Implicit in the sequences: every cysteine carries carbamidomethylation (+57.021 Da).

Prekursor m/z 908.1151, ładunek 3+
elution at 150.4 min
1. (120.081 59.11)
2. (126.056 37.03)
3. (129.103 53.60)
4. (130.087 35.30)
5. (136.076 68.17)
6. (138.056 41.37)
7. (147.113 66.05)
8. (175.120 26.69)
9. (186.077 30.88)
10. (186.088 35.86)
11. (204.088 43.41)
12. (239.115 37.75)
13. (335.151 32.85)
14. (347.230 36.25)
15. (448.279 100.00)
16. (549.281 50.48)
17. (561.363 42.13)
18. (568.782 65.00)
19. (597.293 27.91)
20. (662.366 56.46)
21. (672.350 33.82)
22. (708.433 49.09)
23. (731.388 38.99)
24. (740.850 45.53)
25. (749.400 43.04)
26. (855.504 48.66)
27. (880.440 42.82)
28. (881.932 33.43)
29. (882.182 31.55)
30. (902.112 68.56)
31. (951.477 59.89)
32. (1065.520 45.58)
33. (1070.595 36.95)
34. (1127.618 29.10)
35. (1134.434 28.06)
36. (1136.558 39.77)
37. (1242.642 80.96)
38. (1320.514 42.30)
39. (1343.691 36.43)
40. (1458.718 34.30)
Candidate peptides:
  HTGPGVLSMANAGADTN[Deamidated]GSQFFITTVK | 98%
PTMs: deamidation on N17; Calculated monoisotopic mass: 2721.3068 Da; Explained intensity: 77%; From protein: Peptidyl-prolyl cis-trans isomerase (Q5CCL3); Location: 92-118; Observed mass: 2721.323 Da; Residues whose order the peaks leave open: H1-T2, G3-V6, S19-Q20, T25-V26
Fragment assignments: {"y1 +K": 147.113, "y3 +TV": 347.230, "y4 +T": 448.279, "y5 +I": 561.363, "y6 +F": 708.433, "y7 +F": 855.504, "y9 +SQ": 1070.595, "y10 +G": 1127.618, "y11 +N[Deamidated]": 1242.642, "y12 +T": 1343.691, "y12 2+": 672.350, "y13 +D": 1458.718, "b2 +HT": 239.115, "b6": 549.281, "b7 +L": 662.366, "b8 +S": 749.400, "b9 +M": 880.440, "b10 +A": 951.477, "b11 +N": 1065.520, "b12 +A": 1136.558, "b12 2+": 568.782, "b13 2+ +G": 597.293, "b16 2+ +ADT": 740.850, "y1-H2O": 129.103, "y1-NH3": 130.087, "b8-H2O": 731.388, "precursor-H2O 3+": 902.112, "internal AN": 186.088, "imm. F": 120.081}

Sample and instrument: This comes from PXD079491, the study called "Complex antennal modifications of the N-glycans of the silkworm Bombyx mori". The sample was prepared from Bombyx mori. Recorded for this sample: extract: HILIC glycopeptide enrichment, trypsin in-solution digest. Digestion enzyme: trypsin. Instrument: Q Exactive HF, HCD.